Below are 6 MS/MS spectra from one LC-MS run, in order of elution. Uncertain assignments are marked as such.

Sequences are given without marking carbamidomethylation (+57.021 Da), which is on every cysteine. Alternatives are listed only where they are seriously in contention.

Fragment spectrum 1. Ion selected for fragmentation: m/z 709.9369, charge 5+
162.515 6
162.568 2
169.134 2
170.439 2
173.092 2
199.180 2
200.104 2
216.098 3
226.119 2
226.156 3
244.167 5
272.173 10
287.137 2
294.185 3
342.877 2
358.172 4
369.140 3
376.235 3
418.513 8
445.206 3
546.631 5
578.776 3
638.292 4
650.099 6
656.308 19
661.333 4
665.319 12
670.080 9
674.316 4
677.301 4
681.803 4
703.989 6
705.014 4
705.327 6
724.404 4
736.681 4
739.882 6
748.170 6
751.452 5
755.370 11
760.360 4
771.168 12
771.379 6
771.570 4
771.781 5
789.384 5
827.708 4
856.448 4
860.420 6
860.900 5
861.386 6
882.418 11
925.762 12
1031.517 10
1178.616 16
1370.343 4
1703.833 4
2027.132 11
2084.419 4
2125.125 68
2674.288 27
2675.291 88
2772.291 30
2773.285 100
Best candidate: SAQASGATVPPVSGQQSNSQSPHSAEHS(+79.97)PHTLRK
P(correct): 30%
Runners-up: SAQASGATVPPVSGQQSNSQSPHS(+79.97)AEHSPHTLRK, 5%; SAQASGATVPPVSGQQS(+79.97)NSQSPHSAEHSPHTLRK, 5%; SAQASGATVPPVSGQQSNS(+79.97)QSPHSAEHSPHTLRK, 5%
Peaks accounted for for the leading candidate:
162.515 6 unknown
162.568 2 unknown
169.134 2 unknown
170.439 2 unknown
173.092 2 unknown
199.180 2 unknown
200.104 2 unknown
216.098 3 internal ASG
226.119 2 unknown
226.156 3 unknown
244.167 5 unknown
272.173 10 unknown
287.137 2 b3
294.185 3 internal VPP
342.877 2 unknown
358.172 4 b4
369.140 3 unknown
376.235 3 y6++
418.513 8 unknown
445.206 3 b5
546.631 5 unknown
578.776 3 unknown
638.292 4 unknown
650.099 6 unknown
656.308 19 b8-H2O
661.333 4 unknown
665.319 12 unknown
670.080 9 unknown
674.316 4 b8
677.301 4 unknown
681.803 4 unknown
703.989 6 unknown
705.014 4 unknown
705.327 6 unknown
724.404 4 unknown
736.681 4 y19+++
739.882 6 y13-H3PO4++
748.170 6 unknown
751.452 5 y6
755.370 11 b9-H2O
760.360 4 unknown
771.168 12 unknown
771.379 6 unknown
771.570 4 unknown
771.781 5 unknown
789.384 5 unknown
827.708 4 unknown
856.448 4 unknown
860.420 6 unknown
860.900 5 unknown
861.386 6 unknown
882.418 11 unknown
925.762 12 unknown
1031.517 10 unknown
1178.616 16 unknown
1370.343 4 unknown
1703.833 4 unknown
2027.132 11 unknown
2084.419 4 unknown
2125.125 68 unknown
2674.288 27 unknown
2675.291 88 y25-H3PO4
2772.291 30 unknown
2773.285 100 y25

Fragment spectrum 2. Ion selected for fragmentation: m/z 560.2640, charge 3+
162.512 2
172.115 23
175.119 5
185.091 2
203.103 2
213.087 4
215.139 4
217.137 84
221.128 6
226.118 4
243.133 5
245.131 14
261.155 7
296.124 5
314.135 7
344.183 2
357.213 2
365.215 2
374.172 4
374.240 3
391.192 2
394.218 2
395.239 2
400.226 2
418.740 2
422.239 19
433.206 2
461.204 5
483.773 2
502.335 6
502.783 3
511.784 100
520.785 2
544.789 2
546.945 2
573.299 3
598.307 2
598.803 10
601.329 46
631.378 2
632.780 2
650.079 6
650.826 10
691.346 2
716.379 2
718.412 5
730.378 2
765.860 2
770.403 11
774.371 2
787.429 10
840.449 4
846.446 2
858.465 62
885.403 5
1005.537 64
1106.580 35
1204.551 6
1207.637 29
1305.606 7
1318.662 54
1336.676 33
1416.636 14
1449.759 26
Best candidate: MLETTFAS(+79.97)SEKLNK
P(correct): 95%
Precursor error: +1.0 ppm
Peaks accounted for:
162.512 2 unknown
172.115 23 unknown
175.119 5 unknown
185.091 2 internal TT-H2O
203.103 2 internal TT
213.087 4 unknown
215.139 4 internal LE-CO
217.137 84 a2
221.128 6 unknown
226.118 4 unknown
243.133 5 internal LE
245.131 14 b2
261.155 7 y2
296.124 5 unknown
314.135 7 unknown
344.183 2 internal LET
357.213 2 y3-NH3
365.215 2 unknown
374.172 4 b3
374.240 3 y3
391.192 2 unknown
394.218 2 y7-H3PO4++
395.239 2 unknown
400.226 2 unknown
418.740 2 unknown
422.239 19 unknown
433.206 2 unknown
461.204 5 unknown
483.773 2 unknown
502.335 6 y4
502.783 3 unknown
511.784 100 unknown
520.785 2 unknown
544.789 2 unknown
546.945 2 unknown
573.299 3 unknown
598.307 2 unknown
598.803 10 unknown
601.329 46 unknown
631.378 2 y5
632.780 2 unknown
650.079 6 unknown
650.826 10 unknown
691.346 2 unknown
716.379 2 unknown
718.412 5 y6
730.378 2 unknown
765.860 2 y13-NH3++
770.403 11 unknown
774.371 2 y13++
787.429 10 y7-H3PO4
840.449 4 unknown
846.446 2 unknown
858.465 62 y8-H3PO4
885.403 5 y7
1005.537 64 y9-H3PO4
1106.580 35 y10-H3PO4
1204.551 6 y10
1207.637 29 y11-H3PO4
1305.606 7 y11
1318.662 54 unknown
1336.676 33 y12-H3PO4
1416.636 14 y12-H2O
1449.759 26 y13-H3PO4

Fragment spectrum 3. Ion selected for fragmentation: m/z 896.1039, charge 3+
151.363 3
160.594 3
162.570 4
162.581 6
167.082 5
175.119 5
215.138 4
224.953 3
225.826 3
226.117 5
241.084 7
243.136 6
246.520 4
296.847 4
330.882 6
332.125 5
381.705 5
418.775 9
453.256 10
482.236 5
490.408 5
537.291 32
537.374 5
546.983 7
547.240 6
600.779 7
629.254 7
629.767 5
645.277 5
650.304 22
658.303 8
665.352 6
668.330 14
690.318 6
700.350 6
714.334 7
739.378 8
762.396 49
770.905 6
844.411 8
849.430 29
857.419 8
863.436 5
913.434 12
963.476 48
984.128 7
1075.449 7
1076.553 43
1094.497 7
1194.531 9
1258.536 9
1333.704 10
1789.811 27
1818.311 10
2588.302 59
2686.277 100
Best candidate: RNS(+79.97)IGSLDSTIEGSIINSPQPHQR
P(correct): 50%
Runners-up: RNSIGS(+79.97)LDSTIEGSIINSPQPHQR, 15%; RNSIGSLDS(+79.97)TIEGSIINSPQPHQR, 10%; RNSIGSLDST(+79.97)IEGSIINSPQPHQR, 10%
Peaks accounted for for the leading candidate:
151.363 3 unknown
160.594 3 unknown
162.570 4 unknown
162.581 6 unknown
167.082 5 unknown
175.119 5 y1
215.138 4 unknown
224.953 3 unknown
225.826 3 unknown
226.117 5 unknown
241.084 7 unknown
243.136 6 unknown
246.520 4 unknown
296.847 4 unknown
330.882 6 unknown
332.125 5 unknown
381.705 5 y6++
418.775 9 unknown
453.256 10 b4-H3PO4
482.236 5 y8++
490.408 5 unknown
537.291 32 y4
537.374 5 unknown
546.983 7 unknown
547.240 6 b10-H2O++
600.779 7 unknown
629.254 7 unknown
629.767 5 unknown
645.277 5 unknown
650.304 22 unknown
658.303 8 unknown
665.352 6 y5
668.330 14 unknown
690.318 6 unknown
700.350 6 b14-H3PO4++
714.334 7 unknown
739.378 8 unknown
762.396 49 y6
770.905 6 unknown
844.411 8 unknown
849.430 29 y7
857.419 8 unknown
863.436 5 p-H3PO4+++
913.434 12 unknown
963.476 48 y8
984.128 7 unknown
1075.449 7 unknown
1076.553 43 y9
1094.497 7 unknown
1194.531 9 unknown
1258.536 9 unknown
1333.704 10 y12
1789.811 27 unknown
1818.311 10 unknown
2588.302 59 unknown
2686.277 100 p

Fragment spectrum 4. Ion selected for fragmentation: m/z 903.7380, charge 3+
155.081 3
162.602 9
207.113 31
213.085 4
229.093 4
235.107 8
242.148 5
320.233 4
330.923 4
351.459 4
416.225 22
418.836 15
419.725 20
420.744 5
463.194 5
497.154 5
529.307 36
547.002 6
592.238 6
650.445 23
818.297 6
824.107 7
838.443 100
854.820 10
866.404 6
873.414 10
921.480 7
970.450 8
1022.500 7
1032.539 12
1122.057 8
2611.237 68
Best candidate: SFNNSSSSDLQHWVTT(+79.97)PPDIPGSR
P(correct): 70%
Runners-up: SFNNSSSSDLQHWVT(+79.97)TPPDIPGSR, 5%
Peaks accounted for for the leading candidate:
155.081 3 internal PG
162.602 9 unknown
207.113 31 a2
213.085 4 internal PD
229.093 4 internal NN
235.107 8 b2
242.148 5 internal LQ
320.233 4 unknown
330.923 4 unknown
351.459 4 unknown
416.225 22 y4
418.836 15 unknown
419.725 20 y8++
420.744 5 unknown
463.194 5 b4
497.154 5 unknown
529.307 36 y5
547.002 6 unknown
592.238 6 unknown
650.445 23 unknown
818.297 6 unknown
824.107 7 unknown
838.443 100 y8
854.820 10 unknown
866.404 6 unknown
873.414 10 unknown
921.480 7 y9-H3PO4
970.450 8 unknown
1022.500 7 unknown
1032.539 12 unknown
1122.057 8 unknown
2611.237 68 unknown

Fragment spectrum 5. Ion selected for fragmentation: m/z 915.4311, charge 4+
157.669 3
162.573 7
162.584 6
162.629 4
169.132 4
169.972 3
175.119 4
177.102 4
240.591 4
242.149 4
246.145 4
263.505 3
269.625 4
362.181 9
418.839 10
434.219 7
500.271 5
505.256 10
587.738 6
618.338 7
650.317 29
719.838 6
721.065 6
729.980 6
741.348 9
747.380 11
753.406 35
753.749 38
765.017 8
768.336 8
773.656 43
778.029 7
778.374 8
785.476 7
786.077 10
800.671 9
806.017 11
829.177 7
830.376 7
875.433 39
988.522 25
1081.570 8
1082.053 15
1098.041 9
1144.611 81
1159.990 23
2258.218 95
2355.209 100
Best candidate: RDTRPNDQRDGVS(+79.97)PEAGDASNPVGVLQELAMQR
P(correct): 75%
Runners-up: RDT(+79.97)RPNDQRDGVSPEAGDASNPVGVLQELAMQR, 5%; RDTRPNDQRDGVSPEAGDAS(+79.97)NPVGVLQELAMQR, 5%
Peaks accounted for for the leading candidate:
157.669 3 unknown
162.573 7 unknown
162.584 6 unknown
162.629 4 unknown
169.132 4 unknown
169.972 3 unknown
175.119 4 y1
177.102 4 b4+++
240.591 4 unknown
242.149 4 unknown
246.145 4 unknown
263.505 3 unknown
269.625 4 unknown
362.181 9 b6-NH3++
418.839 10 unknown
434.219 7 y3
500.271 5 unknown
505.256 10 y4
587.738 6 unknown
618.338 7 y5
650.317 29 unknown
719.838 6 unknown
721.065 6 unknown
729.980 6 unknown
741.348 9 unknown
747.380 11 y6
753.406 35 unknown
753.749 38 unknown
765.017 8 unknown
768.336 8 unknown
773.656 43 b21+++
778.029 7 unknown
778.374 8 unknown
785.476 7 unknown
786.077 10 unknown
800.671 9 unknown
806.017 11 b22+++
829.177 7 unknown
830.376 7 unknown
875.433 39 y7
988.522 25 y8
1081.570 8 unknown
1082.053 15 unknown
1098.041 9 unknown
1144.611 81 y10
1159.990 23 b21++
2258.218 95 unknown
2355.209 100 unknown

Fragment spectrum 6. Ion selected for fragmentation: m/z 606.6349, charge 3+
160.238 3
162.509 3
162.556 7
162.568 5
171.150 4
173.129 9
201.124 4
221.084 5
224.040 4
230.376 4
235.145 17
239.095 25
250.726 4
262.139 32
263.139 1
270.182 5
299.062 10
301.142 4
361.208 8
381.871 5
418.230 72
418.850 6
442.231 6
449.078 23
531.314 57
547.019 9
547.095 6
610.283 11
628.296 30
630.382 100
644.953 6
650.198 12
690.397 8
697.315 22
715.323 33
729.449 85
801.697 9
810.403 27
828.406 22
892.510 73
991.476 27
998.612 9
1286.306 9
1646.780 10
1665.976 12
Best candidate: SLS(+79.97)TAGESLYVVLGVDK
P(correct): 50%
Runners-up: SLST(+79.97)AGESLYVVLGVDK, 30%; S(+79.97)LSTAGESLYVVLGVDK, 15%
Peaks accounted for for the leading candidate:
160.238 3 unknown
162.509 3 unknown
162.556 7 unknown
162.568 5 unknown
171.150 4 unknown
173.129 9 a2
201.124 4 b2
221.084 5 unknown
224.040 4 unknown
230.376 4 unknown
235.145 17 internal YV-CO
239.095 25 unknown
250.726 4 unknown
262.139 32 y2
263.139 1 internal YV
270.182 5 internal VLG
299.062 10 unknown
301.142 4 unknown
361.208 8 y3
381.871 5 unknown
418.230 72 y4
418.850 6 unknown
442.231 6 b5-H3PO4
449.078 23 unknown
531.314 57 y5
547.019 9 unknown
547.095 6 unknown
610.283 11 unknown
628.296 30 b7-H3PO4
630.382 100 y6
644.953 6 unknown
650.198 12 unknown
690.397 8 unknown
697.315 22 unknown
715.323 33 b8-H3PO4
729.449 85 y7
801.697 9 unknown
810.403 27 unknown
828.406 22 b9-H3PO4
892.510 73 y8
991.476 27 b10-H3PO4
998.612 9 unknown
1286.306 9 unknown
1646.780 10 unknown
1665.976 12 unknown

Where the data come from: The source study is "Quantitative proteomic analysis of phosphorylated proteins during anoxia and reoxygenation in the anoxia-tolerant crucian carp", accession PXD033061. Source organism: Carassius carassius. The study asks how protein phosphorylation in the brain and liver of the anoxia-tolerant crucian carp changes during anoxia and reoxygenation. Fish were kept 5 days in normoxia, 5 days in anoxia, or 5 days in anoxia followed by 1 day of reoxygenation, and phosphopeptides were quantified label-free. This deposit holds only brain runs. Brain tissue lysed, acetone-precipitated, reduced, alkylated and trypsin-digested; phosphopeptides enriched on TiO2; nano-LC C18 50 cm, 180 min gradient; Q Exactive data-dependent top-10 HCD, label-free quantitation. Sample conditions: material: brain; extract: phosphopeptides (TiO2 enrichment). Protease for the digest: trypsin. For these measurements the instrument was Q Exactive.